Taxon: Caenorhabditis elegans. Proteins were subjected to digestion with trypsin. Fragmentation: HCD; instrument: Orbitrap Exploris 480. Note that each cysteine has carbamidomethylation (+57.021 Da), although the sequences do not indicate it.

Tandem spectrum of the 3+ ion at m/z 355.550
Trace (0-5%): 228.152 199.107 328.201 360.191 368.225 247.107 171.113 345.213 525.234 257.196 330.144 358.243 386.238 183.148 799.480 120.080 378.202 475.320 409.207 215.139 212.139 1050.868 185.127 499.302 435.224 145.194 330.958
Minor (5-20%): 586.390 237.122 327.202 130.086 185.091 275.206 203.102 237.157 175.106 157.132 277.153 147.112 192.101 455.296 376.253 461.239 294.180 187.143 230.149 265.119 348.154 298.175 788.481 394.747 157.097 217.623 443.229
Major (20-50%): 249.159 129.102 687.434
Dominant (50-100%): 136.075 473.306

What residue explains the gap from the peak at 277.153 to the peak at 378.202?
The interval measures 101.049 and matches threonine (T), residue mass 101.048.

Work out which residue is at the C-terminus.
K, that is, lysine.

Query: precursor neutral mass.
1063.628 Da, obtained as 3 × (m/z − 1.00728).

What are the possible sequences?
* LYTTLPTKK: near certain

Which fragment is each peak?
y1-18	129.102
y1-17	130.086
imm. Y	136.075
y1	147.112
int PT-28	171.113
int TT-28	175.106
int TT-18	185.091
int TL-28	187.143
int PT	199.107
int TT	203.102
int TK-18	212.139
int TL	215.139
y4-18^2	228.152
int TK	230.149
int YT-28	237.122
y4^2	237.157
int YT-18	247.107
a2	249.159
y2-18	257.196
int YT	265.119
y2	275.206
b2	277.153
int PTK	327.202
y3-18	358.243
b3-18	360.191
y3	376.253
b3	378.202
y7^2	394.747
y4-18	455.296
b4-18	461.239
y4	473.306
y5	586.390
y6	687.434
y7	788.481